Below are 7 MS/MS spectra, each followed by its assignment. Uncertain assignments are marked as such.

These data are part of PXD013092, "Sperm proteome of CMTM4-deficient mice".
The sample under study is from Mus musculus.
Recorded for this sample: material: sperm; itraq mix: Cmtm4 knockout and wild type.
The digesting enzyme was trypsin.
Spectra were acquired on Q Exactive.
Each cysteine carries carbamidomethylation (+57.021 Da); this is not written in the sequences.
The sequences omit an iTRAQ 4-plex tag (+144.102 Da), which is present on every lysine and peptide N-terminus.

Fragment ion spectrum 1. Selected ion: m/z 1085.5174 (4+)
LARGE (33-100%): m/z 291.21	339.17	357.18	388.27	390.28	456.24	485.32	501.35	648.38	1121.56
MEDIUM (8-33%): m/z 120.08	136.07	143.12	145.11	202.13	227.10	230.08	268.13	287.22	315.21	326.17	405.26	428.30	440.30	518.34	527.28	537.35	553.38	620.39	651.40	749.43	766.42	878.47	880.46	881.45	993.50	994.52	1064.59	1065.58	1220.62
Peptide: GILGYTEDQVVSCDFNSNSHSSTFDAGAGIALNDNFVK via the M+1 peak (70%); or GILGYTEDQVVSCDFNSN[Deamidated]SHSSTFDAGAGIALNDNFVK (5%); or GILGYTEDQVVSCDFN[Deamidated]SNSHSSTFDAGAGIALNDNFVK (5%); or none of these (20%)
Precursor neutral mass: 4338.040 Da (M+1 peak)
Explained peaks (top candidate): 120.08 (imm. F) | 136.07 (imm. Y) | 145.11 (whole tag) | 202.13 (b1) | 230.08 (internal-ND) | 287.22 (a2) | 291.21 (y1) | 315.21 (b2) | 390.28 (y2) | 428.30 (b3) | 485.32 (b4) | 537.35 (y3) | 620.39 (a5) | 648.38 (b5) | 651.40 (y4) | 749.43 (b6) | 766.42 (y5) | 878.47 (b7) | 880.46 (y6) | 993.50 (b8) | 1064.59 (y8) | 1065.58 (y8 iso1) | 1121.56 (b9) | 1220.62 (b10)

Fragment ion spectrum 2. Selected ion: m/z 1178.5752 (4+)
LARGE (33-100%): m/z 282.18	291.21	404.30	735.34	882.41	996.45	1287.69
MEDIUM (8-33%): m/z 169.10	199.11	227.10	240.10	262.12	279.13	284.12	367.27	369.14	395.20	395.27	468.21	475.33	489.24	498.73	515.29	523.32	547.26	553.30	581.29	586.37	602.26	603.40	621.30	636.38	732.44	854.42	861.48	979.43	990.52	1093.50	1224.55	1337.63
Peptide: YSPENFNPMLPALIQQEYPSGPEITEMSDPTVEEEQALK via the M+1 peak (85%); or none of these (15%)
Elemental formula: C203[13C]6H321N47[15N]2O70S2
Backbone bonds with an ion: 16 of 38
Precursor neutral mass: 4710.272 Da (M+1 peak)
Explained peaks: 169.10 (internal-PA) | 199.11 (internal-PT) | 227.10 (internal-PE) | 262.12 (internal-NF) | 282.18 (internal-LPA) | 284.12 (internal-GPE) | 291.21 (y1) | 395.20 (b2) | 395.27 (internal-LPAL) | 404.30 (y2) | 468.21 (internal-PSGPE) | 475.33 (y3) | 523.32 (internal-PALIQ) | 581.29 (internal-PSGPEI) | 586.37 (y4-17) | 602.26 (internal-PENFN) | 603.40 (y4) | 621.30 (b4) | 732.44 (y5) | 735.34 (b5) | 854.42 (a6) | 861.48 (y6) | 882.41 (b6) | 979.43 (b7-17) | 990.52 (y7) | 996.45 (b7) | 1093.50 (b8) | 1224.55 (b9) | 1287.69 (y10) | 1337.63 (b10)

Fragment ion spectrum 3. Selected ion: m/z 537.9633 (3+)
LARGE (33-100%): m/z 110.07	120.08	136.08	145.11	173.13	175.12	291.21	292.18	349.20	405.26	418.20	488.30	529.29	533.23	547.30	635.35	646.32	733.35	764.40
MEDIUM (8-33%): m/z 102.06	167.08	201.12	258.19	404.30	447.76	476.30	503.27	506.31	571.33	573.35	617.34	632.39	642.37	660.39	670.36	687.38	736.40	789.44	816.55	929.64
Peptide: GFPTIYFS[Dehydrated]PANK (90%)
Elemental formula: C73[13C]6H114N16[15N]2O18
Precursor error: -1.2 ppm
Backbone bonds with an ion: 9 of 11
Precursor neutral mass: 1610.868 Da
Explained peaks: 120.08 (imm. F) | 136.08 (imm. Y) | 145.11 (whole tag) | 291.21 (y1) | 349.20 (b2) | 405.26 (y2) | 476.30 (y3) | 529.29 (b4-18) | 547.30 (b4) | 573.35 (y4) | 632.39 (a5) | 642.37 (y5) | 660.39 (b5) | 789.44 (y6)

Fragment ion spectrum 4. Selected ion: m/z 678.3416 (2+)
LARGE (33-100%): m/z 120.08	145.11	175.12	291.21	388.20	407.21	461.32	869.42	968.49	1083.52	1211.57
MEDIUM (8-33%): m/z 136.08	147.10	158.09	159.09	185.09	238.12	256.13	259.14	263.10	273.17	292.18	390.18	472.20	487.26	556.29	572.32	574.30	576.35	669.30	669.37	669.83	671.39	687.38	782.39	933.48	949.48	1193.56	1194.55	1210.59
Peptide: QDVSIFN[Deamidated]MTR (99%)
Elemental formula: C55[13C]3H94N15[15N]O19S
Precursor error: +1.0 ppm
Backbone bonds with an ion: 7 of 9
Precursor neutral mass: 1354.669 Da
Explained peaks: 120.08 (imm. F) | 145.11 (whole tag) | 158.09 (y1-17) | 175.12 (y1) | 259.14 (y2-17) | 263.10 (internal-FN[Deamidated]) | 273.17 (b1) | 388.20 (b2) | 390.18 (y3-17) | 407.21 (y3) | 487.26 (b3) | 556.29 (b4-18) | 574.30 (b4) | 669.30 (y5) | 669.37 (b5-18) | 669.83 (precursor-17^2+) | 687.38 (b5) | 782.39 (y6) | 869.42 (y7) | 949.48 (b7) | 968.49 (y8) | 1083.52 (y9)

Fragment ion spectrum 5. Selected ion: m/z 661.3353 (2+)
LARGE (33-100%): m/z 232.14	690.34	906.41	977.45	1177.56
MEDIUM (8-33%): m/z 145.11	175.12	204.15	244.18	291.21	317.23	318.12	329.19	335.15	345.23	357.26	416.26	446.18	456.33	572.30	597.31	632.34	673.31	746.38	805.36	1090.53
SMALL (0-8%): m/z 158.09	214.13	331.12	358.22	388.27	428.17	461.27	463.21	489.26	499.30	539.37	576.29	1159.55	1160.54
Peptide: SIATDNLQCR (99%)
Elemental formula: C50[13C]3H92N17[15N]O19S
Precursor error: -1.3 ppm
Backbone bonds with an ion: 9 of 9
Precursor neutral mass: 1320.656 Da
Explained peaks: 145.11 (whole tag) | 158.09 (y1-17) | 175.12 (y1) | 204.15 (a1) | 232.14 (b1) | 317.23 (a2) | 318.12 (y2-17) | 331.12 (internal-TDN) | 335.15 (y2) | 345.23 (b2) | 388.27 (a3) | 416.26 (b3) | 446.18 (y3-17) | 463.21 (y3) | 499.30 (b4-18) | 576.29 (y4) | 632.34 (b5) | 673.31 (y5-17) | 690.34 (y5) | 746.38 (b6) | 805.36 (y6) | 906.41 (y7) | 977.45 (y8) | 1090.53 (y9)

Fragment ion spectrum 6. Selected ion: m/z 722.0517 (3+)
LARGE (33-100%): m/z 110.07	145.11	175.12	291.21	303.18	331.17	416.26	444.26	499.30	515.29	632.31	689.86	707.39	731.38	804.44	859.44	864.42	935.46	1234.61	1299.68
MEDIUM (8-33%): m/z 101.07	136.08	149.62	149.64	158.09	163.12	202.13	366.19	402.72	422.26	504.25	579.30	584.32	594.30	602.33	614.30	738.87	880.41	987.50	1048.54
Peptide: SQGSQVQQLATSPPTSMK via the M+1 peak (99%)
Elemental formula: C85[13C]6H155N25[15N]2O31S
Backbone bonds with an ion: 9 of 17
Precursor neutral mass: 2163.133 Da (M+1 peak)
Explained peaks: 101.07 (imm. Q) | 145.11 (whole tag) | 291.21 (y1) | 402.72 (y6^2+) | 422.26 (y2) | 504.25 (b4) | 614.30 (b5-18) | 632.31 (b5) | 707.39 (y5) | 731.38 (b6) | 804.44 (y6) | 859.44 (b7) | 987.50 (b8)

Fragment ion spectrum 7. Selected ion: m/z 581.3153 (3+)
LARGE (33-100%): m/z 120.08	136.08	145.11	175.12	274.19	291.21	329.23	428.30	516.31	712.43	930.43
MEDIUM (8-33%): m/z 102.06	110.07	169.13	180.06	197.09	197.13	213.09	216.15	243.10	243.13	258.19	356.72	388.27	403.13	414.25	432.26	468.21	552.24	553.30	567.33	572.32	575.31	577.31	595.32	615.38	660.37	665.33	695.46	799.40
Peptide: LSSYYGDVPVIEVR via the M+1 peak (99%)
Elemental formula: C77[13C]3H125N18[15N]O24
Backbone bonds with an ion: 9 of 13
Precursor neutral mass: 1740.924 Da (M+1 peak)
Explained peaks: 102.06 (imm. E) | 136.08 (imm. Y) | 145.11 (whole tag) | 169.13 (internal-VP-28) | 175.12 (y1) | 197.13 (internal-VP) | 243.13 (internal-IE) | 258.19 (b1) | 274.19 (y2) | 356.72 (y6^2+) | 414.25 (b3-18) | 432.26 (b3) | 516.31 (y4) | 567.33 (a4) | 577.31 (b4-18) | 595.32 (b4) | 615.38 (y5) | 712.43 (y6) | 930.43 (b7)